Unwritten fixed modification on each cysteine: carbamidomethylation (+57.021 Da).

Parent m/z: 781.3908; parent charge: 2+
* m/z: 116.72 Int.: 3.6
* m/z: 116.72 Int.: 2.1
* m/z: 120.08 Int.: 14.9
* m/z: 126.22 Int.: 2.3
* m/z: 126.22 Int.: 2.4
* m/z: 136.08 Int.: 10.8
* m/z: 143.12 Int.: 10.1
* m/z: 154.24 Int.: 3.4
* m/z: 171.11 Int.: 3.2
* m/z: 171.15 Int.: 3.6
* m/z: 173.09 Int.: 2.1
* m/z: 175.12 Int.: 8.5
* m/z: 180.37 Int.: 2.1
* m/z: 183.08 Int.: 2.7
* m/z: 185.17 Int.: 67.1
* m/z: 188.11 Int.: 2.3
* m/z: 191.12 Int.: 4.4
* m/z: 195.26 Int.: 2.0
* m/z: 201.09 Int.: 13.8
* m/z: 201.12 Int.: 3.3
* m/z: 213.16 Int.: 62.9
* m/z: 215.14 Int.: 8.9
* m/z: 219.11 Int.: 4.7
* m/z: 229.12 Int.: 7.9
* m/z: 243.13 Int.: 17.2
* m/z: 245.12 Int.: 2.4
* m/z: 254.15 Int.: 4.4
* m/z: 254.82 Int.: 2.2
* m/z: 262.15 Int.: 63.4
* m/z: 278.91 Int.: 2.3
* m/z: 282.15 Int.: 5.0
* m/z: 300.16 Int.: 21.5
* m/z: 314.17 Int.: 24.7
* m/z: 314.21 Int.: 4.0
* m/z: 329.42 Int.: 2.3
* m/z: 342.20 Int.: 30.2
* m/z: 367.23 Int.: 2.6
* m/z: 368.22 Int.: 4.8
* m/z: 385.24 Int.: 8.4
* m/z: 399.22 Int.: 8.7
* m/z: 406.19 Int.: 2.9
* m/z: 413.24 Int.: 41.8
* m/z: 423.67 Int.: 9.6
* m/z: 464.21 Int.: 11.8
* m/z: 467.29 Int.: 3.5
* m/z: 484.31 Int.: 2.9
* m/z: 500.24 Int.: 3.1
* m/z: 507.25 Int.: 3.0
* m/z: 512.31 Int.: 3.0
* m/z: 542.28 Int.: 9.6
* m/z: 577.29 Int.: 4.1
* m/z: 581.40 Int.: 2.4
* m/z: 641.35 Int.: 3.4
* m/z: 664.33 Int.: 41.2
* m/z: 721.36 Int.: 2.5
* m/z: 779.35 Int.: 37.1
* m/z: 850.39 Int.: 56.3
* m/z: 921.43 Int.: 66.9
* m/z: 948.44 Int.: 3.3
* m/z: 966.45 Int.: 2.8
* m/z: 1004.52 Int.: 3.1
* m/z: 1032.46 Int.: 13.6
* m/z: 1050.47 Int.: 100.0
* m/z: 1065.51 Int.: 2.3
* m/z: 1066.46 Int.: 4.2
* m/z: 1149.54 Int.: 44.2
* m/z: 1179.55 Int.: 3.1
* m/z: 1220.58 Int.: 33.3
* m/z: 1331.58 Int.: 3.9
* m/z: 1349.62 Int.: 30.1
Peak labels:
* 175.12 = y1
* 262.15 = y2
* 464.21 = y4
* 577.29 = y5
* 664.33 = y6
* 779.35 = y7
* 850.39 = y8
* 921.43 = y9
* 1050.47 = y10
* 1149.54 = y11
* 1220.58 = y12
* 1349.62 = y13
* 213.16 = b2
* 342.20 = b3
* 413.24 = b4
* 512.31 = b5
* 641.35 = b6
* 245.12 = y2-17
* 1032.46 = y10-18
* 185.17 = a2
* 314.21 = a3
* 385.24 = a4
* 484.31 = a5
* 143.12 = internal-AV-28
* 171.11 = internal-AV
* 173.09 = internal-EA-28
* 183.08 = internal-EA-18
* 201.09 = internal-EA
* 201.12 = internal-SI
* 215.14 = internal-LE-28
* 229.12 = internal-VE
* 243.13 = internal-LE
* 282.15 = internal-EAV-18
* 300.16 = internal-EAV
* 314.17 = internal-LEA
Ranking:
- VLEAVEAADSISDSR, very strong
Chemical formula: C64H108N18O27
Calculated monoisotopic mass: 1560.7631 Da
Error: +2.5 ppm
Backbone bonds with an ion: 12 of 14
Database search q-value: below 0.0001
Protein match: Acetyl-CoA carboxylase, isoform A (Acc, A1Z784)
Position in protein: 1389-1403
Taxon: Drosophila melanogaster

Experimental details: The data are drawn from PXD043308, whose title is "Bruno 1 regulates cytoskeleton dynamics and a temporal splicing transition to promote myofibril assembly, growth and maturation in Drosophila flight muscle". The sample under study is from Drosophila melanogaster. Sample conditions: material: flight muscle. Proteins were digested with trypsin. The instrument in this experiment was Q Exactive HF; ions were fragmented by HCD.